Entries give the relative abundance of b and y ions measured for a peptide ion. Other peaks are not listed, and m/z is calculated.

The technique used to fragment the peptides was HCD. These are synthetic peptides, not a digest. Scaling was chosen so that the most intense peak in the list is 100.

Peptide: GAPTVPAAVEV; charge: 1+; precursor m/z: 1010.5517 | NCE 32
mz[585.3243] = 100 [y6]
mz[426.2347] = 24 [b5]
mz[327.1663] = 15 [b4]
mz[665.3617] = 9 [b8]
mz[226.1186] = 8 [b3]
mz[684.3926] = 8 [y7]
mz[247.1288] = 7 [y2]
mz[346.1973] = 5 [y3]
mz[764.4301] = 5 [b9]
mz[417.2344] = 4 [y4]
mz[882.4931] = 3 [y9]

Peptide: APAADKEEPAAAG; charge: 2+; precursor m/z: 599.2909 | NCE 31
mz[526.2563] = 100 [b11(2+)]
mz[490.7378] = 97 [b10(2+)]
mz[812.3785] = 61 [b8]
mz[169.0972] = 57 [b2]
mz[147.0764] = 47 [y2]
mz[240.1343] = 47 [b3]
mz[1051.5055] = 38 [b11]
mz[455.2193] = 31 [b9(2+)]
mz[563.7724] = 27 [y12(2+)]
mz[311.1714] = 25 [b4]
mz[980.4683] = 25 [b10]
mz[1029.4847] = 24 [y11]
mz[386.2034] = 18 [y5]
mz[561.7749] = 17 [b12(2+)]
mz[958.4476] = 16 [y10]
mz[218.1135] = 15 [y3]
mz[683.3359] = 14 [b7]
mz[887.4105] = 13 [y9]
mz[426.1983] = 10 [b5]
mz[554.2933] = 9 [b6]

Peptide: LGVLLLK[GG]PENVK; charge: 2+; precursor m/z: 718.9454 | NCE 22
mz[586.3195] = 100 [y5]
mz[828.4574] = 93 [y6]
mz[941.5414] = 91 [y7]
mz[851.5713] = 75 [b7]
mz[496.3493] = 57 [b5]
mz[1054.6255] = 49 [y8]
mz[383.2653] = 40 [b4]
mz[609.4334] = 39 [b6]
mz[584.3585] = 34 [y9(2+)]
mz[270.1812] = 23 [b3]
mz[527.8164] = 10 [y8(2+)]
mz[662.4034] = 10 [y11(2+)]
mz[147.1128] = 9 [y1]
mz[633.8926] = 9 [y10(2+)]
mz[1167.7096] = 8 [y9]
mz[1290.7780] = 7 [b11]
mz[1191.7096] = 4 [b10]
mz[246.1812] = 3 [y2]
mz[360.2242] = 3 [y3]

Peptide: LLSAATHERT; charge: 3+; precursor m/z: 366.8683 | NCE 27
mz[436.7147] = 100 [y8(2+)]
mz[714.3529] = 33 [y6]
mz[357.6801] = 32 [y6(2+)]
mz[542.2681] = 32 [y4]
mz[643.3158] = 31 [y5]
mz[393.1987] = 27 [y7(2+)]
mz[493.2567] = 27 [y9(2+)]
mz[322.1616] = 23 [y5(2+)]
mz[271.6377] = 18 [y4(2+)]
mz[405.2092] = 13 [y3]
mz[785.3900] = 11 [y7]
mz[227.1754] = 10 [b2]
mz[872.4221] = 9 [y8]
mz[276.1666] = 6 [y2]

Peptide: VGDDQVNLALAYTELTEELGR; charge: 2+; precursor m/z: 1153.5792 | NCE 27
mz[1281.6321] = 100 [y11]
mz[1465.7533] = 90 [y13]
mz[1210.5950] = 87 [y10]
mz[1394.7162] = 79 [y12]
mz[1692.8802] = 46 [y15]
mz[1047.5317] = 33 [y9]
mz[1096.5634] = 28 [b11]
mz[515.2096] = 26 [b5]
mz[614.2780] = 26 [b6]
mz[841.4050] = 25 [b8]
mz[912.4421] = 24 [b9]
mz[1578.8374] = 24 [y14]
mz[704.3574] = 22 [y6]
mz[1025.5262] = 19 [b10]
mz[232.1404] = 16 [y2]
mz[946.4840] = 15 [y8]
mz[817.4414] = 13 [y7]
mz[387.1510] = 10 [b4]
mz[474.2671] = 9 [y4]
mz[1791.9487] = 9 [y16]

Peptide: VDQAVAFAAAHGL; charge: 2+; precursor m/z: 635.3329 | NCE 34
mz[326.1823] = 100 [y3]
mz[343.1612] = 55 [b3]
mz[414.1983] = 48 [b4]
mz[757.3992] = 48 [y8]
mz[468.2565] = 27 [y5]
mz[539.2936] = 26 [y6]
mz[686.3621] = 26 [y7]
mz[397.2194] = 25 [y4]
mz[856.4676] = 25 [y9]
mz[215.1026] = 22 [b2]
mz[927.5047] = 15 [y10]
mz[513.2667] = 7 [b5]
mz[132.1019] = 4 [y1]
mz[379.2032] = 3 [y8(2+)]
mz[1170.5902] = 3 [y12]
mz[1055.5632] = 2 [y11]
mz[189.1234] = 1 [y2]
mz[584.3038] = 1 [b6]

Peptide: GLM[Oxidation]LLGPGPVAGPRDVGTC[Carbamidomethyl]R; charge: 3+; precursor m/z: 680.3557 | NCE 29
mz[748.3754] = 100 [y15(2+)]
mz[719.8646] = 40 [y14(2+)]
mz[804.9174] = 29 [y16(2+)]
mz[318.1482] = 17 [b3]
mz[861.4594] = 15 [y17(2+)]
mz[431.2323] = 10 [b4]
mz[592.2872] = 5 [y5]
mz[544.3163] = 4 [b5]
mz[171.1128] = 2 [b2]
mz[601.3378] = 2 [b6]
mz[642.8275] = 2 [y12(2+)]
mz[671.3383] = 2 [y13(2+)]

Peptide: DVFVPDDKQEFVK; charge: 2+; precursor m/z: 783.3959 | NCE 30
mz[1105.5524] = 100 [y9]
mz[362.1711] = 62 [b3]
mz[553.2798] = 42 [y9(2+)]
mz[215.1026] = 28 [b2]
mz[602.8140] = 11 [y10(2+)]
mz[1204.6208] = 8 [y10]
mz[147.1128] = 5 [y1]
mz[461.2395] = 5 [b4]
mz[676.3483] = 5 [y11(2+)]
mz[778.4457] = 5 [y6]
mz[893.4727] = 5 [y7]
mz[1008.4996] = 4 [y8]
mz[1351.6892] = 4 [y11]
mz[246.1812] = 2 [y2]
mz[393.2496] = 2 [y3]
mz[650.3508] = 2 [y5]
mz[1173.5422] = 2 [b10]
mz[522.2922] = 1 [y4]

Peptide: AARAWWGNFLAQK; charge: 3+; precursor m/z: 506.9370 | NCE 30
mz[556.2991] = 100 [b5]
mz[777.4254] = 81 [y7]
mz[346.2085] = 67 [y3]
mz[459.2926] = 62 [y4]
mz[606.3610] = 47 [y5]
mz[720.4039] = 46 [y6]
mz[799.3998] = 38 [b7]
mz[913.4427] = 37 [b8]
mz[742.3784] = 29 [b6]
mz[371.6928] = 21 [b6(2+)]
mz[275.1714] = 20 [y2]
mz[147.1128] = 17 [y1]
mz[370.2197] = 15 [b4]
mz[278.6532] = 12 [b5(2+)]
mz[457.2250] = 10 [b8(2+)]
mz[1060.5111] = 9 [b9]
mz[303.6841] = 8 [y5(2+)]
mz[530.7592] = 8 [b9(2+)]
mz[299.1826] = 7 [b3]
mz[686.8491] = 7 [b12(2+)]
mz[400.2036] = 6 [b7(2+)]
mz[688.8647] = 6 [y11(2+)]

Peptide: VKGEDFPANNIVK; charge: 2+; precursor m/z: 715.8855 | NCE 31
mz[1203.6005] = 100 [y11]
mz[666.3513] = 85 [y12(2+)]
mz[755.4410] = 80 [y7]
mz[228.1707] = 41 [b2]
mz[902.5094] = 35 [y8]
mz[147.1128] = 29 [y1]
mz[246.1812] = 25 [y2]
mz[529.2617] = 22 [b5]
mz[1017.5364] = 22 [y9]
mz[536.7565] = 15 [b10(2+)]
mz[676.3301] = 14 [b6]
mz[1185.5898] = 14 [b11]
mz[658.3882] = 10 [y6]
mz[414.2347] = 9 [b4]
mz[1072.5059] = 9 [b10]
mz[1146.5790] = 9 [y10]
mz[593.2986] = 7 [b11(2+)]
mz[1284.6583] = 7 [b12]
mz[587.3511] = 6 [y5]
mz[285.1921] = 5 [b3]
mz[473.3082] = 5 [y4]
mz[359.2653] = 4 [y3]
mz[844.4199] = 3 [b8]
mz[378.2242] = 2 [y7(2+)]
mz[479.7351] = 2 [b9(2+)]

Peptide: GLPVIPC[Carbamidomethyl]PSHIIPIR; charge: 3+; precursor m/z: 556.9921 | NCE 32
mz[595.3292] = 100 [y10(2+)]
mz[932.5676] = 46 [y8]
mz[651.8712] = 41 [y11(2+)]
mz[466.7874] = 17 [y8(2+)]
mz[546.8028] = 17 [y9(2+)]
mz[1189.6510] = 16 [y10]
mz[385.2558] = 15 [y3]
mz[498.3398] = 11 [y4]
mz[611.4239] = 9 [y5]
mz[175.1190] = 6 [y1]
mz[374.7451] = 5 [y6(2+)]
mz[748.4828] = 5 [y6]
mz[171.1128] = 4 [b2]
mz[367.2340] = 4 [b4]
mz[1092.5983] = 4 [y9]
mz[268.1656] = 3 [b3]
mz[701.4054] = 3 [y12(2+)]
mz[749.9318] = 2 [y13(2+)]
mz[835.5148] = 2 [y7]
mz[288.2030] = 1 [y2]
mz[418.2610] = 1 [y7(2+)]
mz[586.3182] = 1 [b11(2+)]
mz[642.8603] = 1 [b12(2+)]
mz[1302.7351] = 1 [y11]